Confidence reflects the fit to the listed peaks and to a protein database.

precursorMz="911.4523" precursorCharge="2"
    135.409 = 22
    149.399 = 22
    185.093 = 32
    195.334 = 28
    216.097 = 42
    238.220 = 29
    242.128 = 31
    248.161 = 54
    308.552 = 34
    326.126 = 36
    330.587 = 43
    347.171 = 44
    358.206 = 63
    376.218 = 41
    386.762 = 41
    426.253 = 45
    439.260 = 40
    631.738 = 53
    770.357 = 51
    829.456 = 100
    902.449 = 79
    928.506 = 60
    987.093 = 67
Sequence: QFASQANM[Oxidation]VGPWIQTK
Confidence: fairly confident, 90%
Alternatives: nothing close
PTMs: oxidation on M8
Formula: C81H124N22O24S
Bond coverage: 4 of 15
Source protein: Alpha-actinin-4 (Actn4, P57780)
Protein's organism: Mus musculus
Measured neutral mass: 1820.890 Da
Residues whose order the peaks leave open: Q1-A3, S4-V9, G10-I13, T15-K16
Annotated peaks: [(248.161, "y2"), (376.218, "y3"), (829.456, "y7"), (347.171, "b3"), (358.206, "y3-H2O"), (902.449, "precursor-H2O 2+")]

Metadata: The sample comes from Mus musculus. Frozen retinas ground in liquid nitrogen, lysed in SDC buffer, reduced with TCEP, alkylated with chloroacetamide, digested with Lys-C and trypsin, desalted on C18; label-free DDA LC-MS/MS on Q Exactive, MaxQuant/MaxLFQ quantification. Sample details: material: retina; genotype: wild type; health: healthy; time: postnatal day 38; setting: dark rearing to postnatal day 28, then cyclic light rearing for 9 days; sex: female. Digested with trypsin. The instrument in this experiment was Q Exactive; ions were fragmented by HCD.